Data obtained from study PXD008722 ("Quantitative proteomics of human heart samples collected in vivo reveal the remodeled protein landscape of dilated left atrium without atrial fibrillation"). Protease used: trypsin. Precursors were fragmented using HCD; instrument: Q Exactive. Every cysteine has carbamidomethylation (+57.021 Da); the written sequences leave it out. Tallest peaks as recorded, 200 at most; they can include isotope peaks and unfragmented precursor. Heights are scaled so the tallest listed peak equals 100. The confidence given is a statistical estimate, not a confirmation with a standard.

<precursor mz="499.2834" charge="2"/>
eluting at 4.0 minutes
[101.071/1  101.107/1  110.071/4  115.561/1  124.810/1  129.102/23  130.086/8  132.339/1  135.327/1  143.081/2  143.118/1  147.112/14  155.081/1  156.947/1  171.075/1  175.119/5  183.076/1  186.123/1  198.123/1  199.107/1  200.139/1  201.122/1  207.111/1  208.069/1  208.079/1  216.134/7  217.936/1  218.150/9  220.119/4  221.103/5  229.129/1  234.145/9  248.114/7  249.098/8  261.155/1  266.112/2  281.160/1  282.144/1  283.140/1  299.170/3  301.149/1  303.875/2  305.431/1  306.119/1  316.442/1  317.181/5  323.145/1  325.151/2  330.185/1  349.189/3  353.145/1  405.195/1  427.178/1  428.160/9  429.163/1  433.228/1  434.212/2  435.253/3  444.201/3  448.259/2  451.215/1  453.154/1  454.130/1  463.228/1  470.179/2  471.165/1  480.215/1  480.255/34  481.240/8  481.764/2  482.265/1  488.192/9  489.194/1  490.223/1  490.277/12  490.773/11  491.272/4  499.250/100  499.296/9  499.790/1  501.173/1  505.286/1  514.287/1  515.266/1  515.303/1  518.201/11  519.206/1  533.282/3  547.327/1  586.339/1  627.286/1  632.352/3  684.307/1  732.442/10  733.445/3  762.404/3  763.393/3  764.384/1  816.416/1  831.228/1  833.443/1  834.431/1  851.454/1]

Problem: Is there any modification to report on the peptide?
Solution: No, none to report.

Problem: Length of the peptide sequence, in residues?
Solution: 9 residues long.

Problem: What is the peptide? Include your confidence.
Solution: QHGKVVMAK, 0.99

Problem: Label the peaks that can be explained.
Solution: 129.10: y1-18; 147.11: y1; 490.28: precursor-18^2; 732.44: y7; 218.15: y2; 130.09: y1-17; 249.10: b2-17; 248.11: b2-18; 110.07: imm H; 349.19: y3; 632.35: b6-17; 733.45: y7 M+1; 435.25: y8^2; 533.28: b5-17; 762.40: b7-18; 763.39: b7-17; 448.26: y4; 434.21: b4-17; 200.14: y2-18; 834.43: b8-17; 306.12: b3-17; 547.33: y5; 323.15: b3; 833.44: b8-18; 851.45: b8; 101.07: a1; 330.19: internal VVM; 201.12: y2-17; 101.11: imm K; 433.23: b4-18

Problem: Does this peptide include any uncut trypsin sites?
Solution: 1, namely after K4.